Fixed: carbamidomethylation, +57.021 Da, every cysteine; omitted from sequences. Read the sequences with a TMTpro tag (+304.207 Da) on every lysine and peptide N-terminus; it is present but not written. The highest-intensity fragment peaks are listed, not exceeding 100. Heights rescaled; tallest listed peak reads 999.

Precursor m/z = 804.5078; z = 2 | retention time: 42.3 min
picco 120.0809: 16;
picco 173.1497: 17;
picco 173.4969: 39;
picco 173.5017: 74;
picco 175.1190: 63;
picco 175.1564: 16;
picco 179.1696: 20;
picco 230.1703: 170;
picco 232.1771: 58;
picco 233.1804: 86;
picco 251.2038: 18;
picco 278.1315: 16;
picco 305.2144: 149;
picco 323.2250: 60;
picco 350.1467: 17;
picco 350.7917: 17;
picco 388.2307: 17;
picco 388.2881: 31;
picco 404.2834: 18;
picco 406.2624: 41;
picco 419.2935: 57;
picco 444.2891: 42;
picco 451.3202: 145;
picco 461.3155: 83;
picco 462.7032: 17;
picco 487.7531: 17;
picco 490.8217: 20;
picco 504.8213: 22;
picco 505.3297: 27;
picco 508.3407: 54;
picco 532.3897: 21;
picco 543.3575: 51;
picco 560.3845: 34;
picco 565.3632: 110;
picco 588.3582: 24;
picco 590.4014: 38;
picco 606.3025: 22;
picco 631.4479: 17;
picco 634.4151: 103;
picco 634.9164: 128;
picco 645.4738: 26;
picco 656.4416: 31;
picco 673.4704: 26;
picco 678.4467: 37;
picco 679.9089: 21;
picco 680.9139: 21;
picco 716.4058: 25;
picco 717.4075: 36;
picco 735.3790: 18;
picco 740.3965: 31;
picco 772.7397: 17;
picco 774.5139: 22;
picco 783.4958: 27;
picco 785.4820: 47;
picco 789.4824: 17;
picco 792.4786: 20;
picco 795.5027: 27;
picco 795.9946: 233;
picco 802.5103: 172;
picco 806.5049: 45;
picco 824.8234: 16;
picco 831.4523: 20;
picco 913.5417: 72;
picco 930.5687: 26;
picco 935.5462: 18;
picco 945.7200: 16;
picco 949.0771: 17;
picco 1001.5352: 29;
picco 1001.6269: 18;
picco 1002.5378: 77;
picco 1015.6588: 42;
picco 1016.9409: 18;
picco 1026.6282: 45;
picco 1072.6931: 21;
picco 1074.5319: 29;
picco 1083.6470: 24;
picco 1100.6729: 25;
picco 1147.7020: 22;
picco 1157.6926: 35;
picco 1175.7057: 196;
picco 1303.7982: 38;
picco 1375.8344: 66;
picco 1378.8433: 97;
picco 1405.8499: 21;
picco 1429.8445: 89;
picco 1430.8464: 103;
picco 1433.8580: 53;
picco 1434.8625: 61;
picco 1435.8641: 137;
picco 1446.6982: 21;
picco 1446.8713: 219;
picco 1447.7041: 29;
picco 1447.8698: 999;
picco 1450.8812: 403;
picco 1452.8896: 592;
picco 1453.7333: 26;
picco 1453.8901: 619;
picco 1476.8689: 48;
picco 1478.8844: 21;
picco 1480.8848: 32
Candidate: RVIEQLGGK
Probability: 99%
PTMs: only the fixed ones | Theoretical neutral mass: 1607.0016 Da | Precursor error: -0.3 ppm | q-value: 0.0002 | Organism: Rattus norvegicus | Neutral mass: 1607.001 Da
Assignments:
precursor-NH3 2+	795.9946
b_4	802.5103
tag ion	305.2144
y_1	451.3202
y_3	565.3632
b_1	461.3155
b_5-NH3	913.5417
y_2	508.3407
b_2-NH3	543.3575
b_4-NH3	785.4820
b_6-NH3	1026.6282
y_5	806.5049
y_4	678.4467
b_8	1157.6926
b_2	560.3845
b_3-NH3	656.4416
precursor-H2O 2+	795.5027
b_3	673.4704
b_5	930.5687
a_3	645.4738
b_7	1100.6729
b_7-NH3	1083.6470
a_4	774.5139
y_8	1147.7020
a_2	532.3897
y_6	935.5462
y_5-NH3	789.4824

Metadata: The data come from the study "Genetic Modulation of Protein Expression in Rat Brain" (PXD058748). Sampled organism(s): Rattus norvegicus. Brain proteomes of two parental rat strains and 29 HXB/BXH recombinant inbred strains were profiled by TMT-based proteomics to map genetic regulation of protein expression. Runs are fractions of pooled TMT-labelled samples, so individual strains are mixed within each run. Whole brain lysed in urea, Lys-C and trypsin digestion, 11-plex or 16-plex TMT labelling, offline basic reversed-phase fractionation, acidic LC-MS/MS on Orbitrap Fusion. Experimental condition: material: whole brain. Digestion was done with trypsin. MS instrument: Orbitrap Fusion | fragmentation: HCD.